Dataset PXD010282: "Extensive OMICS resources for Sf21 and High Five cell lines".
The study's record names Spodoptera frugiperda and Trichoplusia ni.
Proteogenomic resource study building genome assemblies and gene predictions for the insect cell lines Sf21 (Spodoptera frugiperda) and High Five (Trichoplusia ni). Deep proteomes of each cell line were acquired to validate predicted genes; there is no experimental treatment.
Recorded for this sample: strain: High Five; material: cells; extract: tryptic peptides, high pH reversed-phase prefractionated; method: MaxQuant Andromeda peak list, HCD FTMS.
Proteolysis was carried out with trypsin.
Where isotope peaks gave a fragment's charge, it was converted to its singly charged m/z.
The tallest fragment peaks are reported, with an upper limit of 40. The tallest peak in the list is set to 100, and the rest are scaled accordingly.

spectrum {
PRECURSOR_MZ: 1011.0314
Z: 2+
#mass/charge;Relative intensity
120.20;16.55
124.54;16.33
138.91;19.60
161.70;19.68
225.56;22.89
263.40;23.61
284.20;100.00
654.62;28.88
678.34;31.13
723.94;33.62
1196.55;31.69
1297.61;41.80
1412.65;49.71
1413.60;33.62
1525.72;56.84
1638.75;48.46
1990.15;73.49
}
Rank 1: VAIVLLDTQGAFDSESTVR (0.90)
Elemental formula: C88H145N23O31; Error: +0.3 ppm; Share of listed intensity explained: 48%
Fragment annotation: b3+ (284.20); y6+ (678.34); y11+ (1196.55); y12+ (1297.61); y13+ (1412.65); y14+ (1525.72)